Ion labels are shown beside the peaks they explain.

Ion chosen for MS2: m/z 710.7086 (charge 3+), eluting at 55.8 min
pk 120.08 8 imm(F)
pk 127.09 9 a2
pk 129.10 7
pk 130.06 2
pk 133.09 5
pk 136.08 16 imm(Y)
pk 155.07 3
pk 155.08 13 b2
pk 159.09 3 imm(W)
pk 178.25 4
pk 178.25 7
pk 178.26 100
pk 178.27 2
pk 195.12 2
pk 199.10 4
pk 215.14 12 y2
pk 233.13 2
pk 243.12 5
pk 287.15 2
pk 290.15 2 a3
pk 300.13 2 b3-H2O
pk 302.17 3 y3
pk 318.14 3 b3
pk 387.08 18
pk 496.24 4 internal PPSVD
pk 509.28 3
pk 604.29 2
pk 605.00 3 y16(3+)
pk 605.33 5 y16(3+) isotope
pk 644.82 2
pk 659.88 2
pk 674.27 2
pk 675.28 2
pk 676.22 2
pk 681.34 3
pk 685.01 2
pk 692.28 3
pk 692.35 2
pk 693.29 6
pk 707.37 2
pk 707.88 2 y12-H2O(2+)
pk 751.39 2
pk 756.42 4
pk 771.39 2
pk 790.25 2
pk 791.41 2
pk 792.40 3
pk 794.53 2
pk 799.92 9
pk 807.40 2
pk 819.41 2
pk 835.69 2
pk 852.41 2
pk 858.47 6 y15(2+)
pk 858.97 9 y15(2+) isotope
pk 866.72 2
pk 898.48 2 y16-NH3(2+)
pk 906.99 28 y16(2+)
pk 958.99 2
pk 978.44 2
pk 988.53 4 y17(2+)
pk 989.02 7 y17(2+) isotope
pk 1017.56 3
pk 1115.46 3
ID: GPYPPSVDWRKKGNFVSPV - 0.90
PTMs: none
Formula: C100H148N26O26
Theoretical neutral mass: 2129.1058 Da
Precursor mass error: -0.9 ppm
Share of listed intensity explained: 37%
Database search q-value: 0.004
Observed mass: 2129.104 Da
Residues the ladder does not order: G1-P2, P5-V16, P18-V19

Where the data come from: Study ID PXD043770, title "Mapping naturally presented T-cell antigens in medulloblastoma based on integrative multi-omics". The material is from Homo sapiens. Recorded for this sample: material: brain tumor tissue; clinical group: medulloblastoma; extract: HLA class II immunoprecipitation (Tü39 and L243). Proteolytic digestion was not part of the sample preparation. Tandem mass spectra were obtained on Orbitrap Fusion Lumos by means of HCD fragmentation.